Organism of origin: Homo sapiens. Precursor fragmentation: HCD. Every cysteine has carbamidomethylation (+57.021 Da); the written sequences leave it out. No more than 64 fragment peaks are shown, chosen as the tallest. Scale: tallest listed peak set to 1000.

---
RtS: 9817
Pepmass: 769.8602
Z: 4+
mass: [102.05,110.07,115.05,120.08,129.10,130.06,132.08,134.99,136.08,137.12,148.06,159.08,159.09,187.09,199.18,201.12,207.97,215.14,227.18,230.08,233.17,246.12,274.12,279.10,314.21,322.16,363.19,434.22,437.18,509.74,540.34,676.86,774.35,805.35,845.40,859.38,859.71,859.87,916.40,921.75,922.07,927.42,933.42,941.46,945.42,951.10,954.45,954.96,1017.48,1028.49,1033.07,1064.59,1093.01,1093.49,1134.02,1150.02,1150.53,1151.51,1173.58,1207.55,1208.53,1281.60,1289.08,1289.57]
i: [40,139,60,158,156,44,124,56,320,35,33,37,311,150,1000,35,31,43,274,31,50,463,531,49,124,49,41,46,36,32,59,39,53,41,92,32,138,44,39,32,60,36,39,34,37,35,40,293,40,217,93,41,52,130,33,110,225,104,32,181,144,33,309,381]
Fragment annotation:
- y1, 148.06
- y3, 363.19
- y4, 434.22
- y9, 1017.48
- y17 2+, 954.96
- y18 2+, 1028.49
- y19 2+, 1093.01
- y20 2+, 1150.02
- y21 2+, 1207.55
- y21 3+, 805.35
- y22 2+, 1289.08
- y22 3+, 859.71
- y23 3+, 921.75
- b2, 227.18
- b3, 314.21
- b9-H2O, 1150.53
- b9-NH3, 1151.51
- b10-NH3, 1208.53
- a2, 199.18
- int IS, 201.12
- int DN, 230.08
- int SW-CO, 246.12
- int SW, 274.12
- int YD, 279.10
- int SWY, 437.18
- E immonium, 102.05
- H immonium, 110.07
- F immonium, 120.08
- Y immonium, 136.08
- W immonium, 159.09
Candidates:
* LISWYDNEFGYSN(deam)RVVDLMAHMASKE: 85%
Formula: C137H202N34O43S2
Monoisotopic mass: 3075.4106 Da
Error: +0.3 ppm
Share of listed intensity explained: 71%
Bonds covered: 12 of 25